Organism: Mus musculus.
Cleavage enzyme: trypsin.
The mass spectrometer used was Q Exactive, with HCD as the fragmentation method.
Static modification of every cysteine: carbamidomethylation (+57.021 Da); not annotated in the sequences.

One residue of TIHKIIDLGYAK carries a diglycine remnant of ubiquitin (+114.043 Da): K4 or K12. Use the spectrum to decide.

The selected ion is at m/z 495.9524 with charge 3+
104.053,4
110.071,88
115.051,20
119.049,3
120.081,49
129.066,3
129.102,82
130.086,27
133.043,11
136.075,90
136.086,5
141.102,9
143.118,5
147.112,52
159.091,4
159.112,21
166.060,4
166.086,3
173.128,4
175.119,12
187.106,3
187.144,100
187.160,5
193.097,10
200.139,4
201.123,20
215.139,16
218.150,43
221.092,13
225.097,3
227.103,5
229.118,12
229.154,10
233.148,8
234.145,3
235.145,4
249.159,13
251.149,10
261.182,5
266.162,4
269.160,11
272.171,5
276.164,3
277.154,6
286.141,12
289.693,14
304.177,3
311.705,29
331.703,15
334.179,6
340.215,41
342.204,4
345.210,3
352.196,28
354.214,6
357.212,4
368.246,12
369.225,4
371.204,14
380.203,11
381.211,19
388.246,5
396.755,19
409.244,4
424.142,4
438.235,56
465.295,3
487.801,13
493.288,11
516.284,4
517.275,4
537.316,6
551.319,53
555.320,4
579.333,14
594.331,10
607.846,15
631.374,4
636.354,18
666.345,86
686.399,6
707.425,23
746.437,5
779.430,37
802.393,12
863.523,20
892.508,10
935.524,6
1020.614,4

Ion(s) y1 at 147.112, y5 at 551.319 and y6 at 666.345: match for K4, no match for K12. The modification is placed on K4, which gives TIHK(gg)IIDLGYAK.

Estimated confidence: 0.99
Fragment annotation: 110.071 H immonium, 129.102 y1-H2O, 130.086 y1-NH3, 136.075 Y immonium, 147.112 y1, 187.144 a2, 193.097 internal-GY-CO, 200.139 y2-H2O, 201.123 y2-NH3, 215.139 b2, 218.150 y2, 221.092 internal-GY, 229.118 internal-ID, 251.149 internal-IH, 276.164 y5++, 286.141 internal-DLG, 334.179 internal-LGY, 342.204 internal-IID, 345.210 b5-H2O++, 352.196 b3, 354.214 b5++, 380.203 internal-HK(gg), 381.211 y3, 438.235 y4, 493.288 internal-IHK(gg), 551.319 y5, 594.331 b4, 636.354 y10++, 666.345 y6, 707.425 b5, 779.430 y7, 892.508 y8, 935.524 b7